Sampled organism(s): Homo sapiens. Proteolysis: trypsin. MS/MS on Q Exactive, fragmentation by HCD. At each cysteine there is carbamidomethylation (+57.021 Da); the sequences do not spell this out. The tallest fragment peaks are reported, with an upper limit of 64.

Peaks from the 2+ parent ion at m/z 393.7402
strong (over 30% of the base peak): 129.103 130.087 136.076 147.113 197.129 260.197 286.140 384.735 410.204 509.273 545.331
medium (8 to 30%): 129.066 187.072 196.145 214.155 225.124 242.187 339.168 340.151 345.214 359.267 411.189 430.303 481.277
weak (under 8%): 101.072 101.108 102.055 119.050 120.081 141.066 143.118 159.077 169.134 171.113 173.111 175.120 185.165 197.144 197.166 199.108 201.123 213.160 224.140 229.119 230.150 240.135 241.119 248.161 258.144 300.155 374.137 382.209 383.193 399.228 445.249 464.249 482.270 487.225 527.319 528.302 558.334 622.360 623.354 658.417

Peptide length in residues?
Length: 7 residues.

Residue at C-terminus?
Lysine, symbol K.

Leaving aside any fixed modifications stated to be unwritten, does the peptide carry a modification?
No.

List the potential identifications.
  QLDAVIK (high)

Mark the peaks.
a1: 101.072
K immonium: 101.108
y1-H2O: 129.103
y1-NH3: 130.087
int(AV-CO): 143.118
y1: 147.113
int(DA-CO): 159.077
int(AV): 171.113
int(VI-CO): 185.165
int(DA): 187.072
int(LD-CO): 201.123
int(VI): 213.160
a2: 214.155
b2-H2O: 224.140
b2-NH3: 225.124
int(LD): 229.119
y2-H2O: 242.187
y2: 260.197
int(DAV): 286.140
int(LDA): 300.155
b3-H2O: 339.168
b3-NH3: 340.151
y3: 359.267
parent-H2O(2+): 384.735
int(LDAV): 399.228
b4-H2O: 410.204
b4-NH3: 411.189
y4: 430.303
b5-H2O: 509.273
y5-H2O: 527.319
y5-NH3: 528.302
y5: 545.331
b6-H2O: 622.360
y6: 658.417